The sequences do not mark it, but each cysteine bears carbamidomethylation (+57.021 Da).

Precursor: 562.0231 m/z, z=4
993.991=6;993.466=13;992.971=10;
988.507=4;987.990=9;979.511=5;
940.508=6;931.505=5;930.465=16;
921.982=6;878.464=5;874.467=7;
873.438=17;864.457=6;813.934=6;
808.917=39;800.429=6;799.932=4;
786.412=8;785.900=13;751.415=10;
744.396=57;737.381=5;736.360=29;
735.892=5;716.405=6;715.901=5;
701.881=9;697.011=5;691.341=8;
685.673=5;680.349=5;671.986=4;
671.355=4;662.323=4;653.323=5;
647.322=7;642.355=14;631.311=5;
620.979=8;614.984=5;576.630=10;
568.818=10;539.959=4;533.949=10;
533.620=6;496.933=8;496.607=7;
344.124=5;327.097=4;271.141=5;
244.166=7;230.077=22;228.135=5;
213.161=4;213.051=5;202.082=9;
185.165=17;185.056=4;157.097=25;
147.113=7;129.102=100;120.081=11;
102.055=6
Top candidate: GVNDNEEGFFSARGHRPLDK
Estimated confidence: 90%
Modified residues: none
Chemical formula: C96H145N31O32
Calculated mass: 2244.0672 Da
Precursor mass error: -1.7 ppm
Bond coverage: 9 of 19
From protein: Fibrinogen beta chain (FGB, P02675)
Protein positions: 32-51
Order not shown by the fragments: G1-V2, G8-F9, S11-D19
Labelled peaks: 147.113: y1; 568.818: y10 2+; 642.355: y11 2+; 744.396: y13 2+; 496.607: y13 3+; 808.917: y14 2+; 873.438: y15 2+; 930.465: y16 2+; 987.990: y17 2+; 697.011: y18 3+; 157.097: b2; 271.141: b3; 735.892: y13-NH3 2+; 129.102: a2; 202.082: int. ND-CO; 230.077: int. ND; 102.055: immonium E; 120.081: immonium F

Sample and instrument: Sample: Homo sapiens. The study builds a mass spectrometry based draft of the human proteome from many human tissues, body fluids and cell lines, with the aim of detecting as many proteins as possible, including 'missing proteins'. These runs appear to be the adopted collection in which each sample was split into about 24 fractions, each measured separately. Spectra were acquired by HCD fragmentation.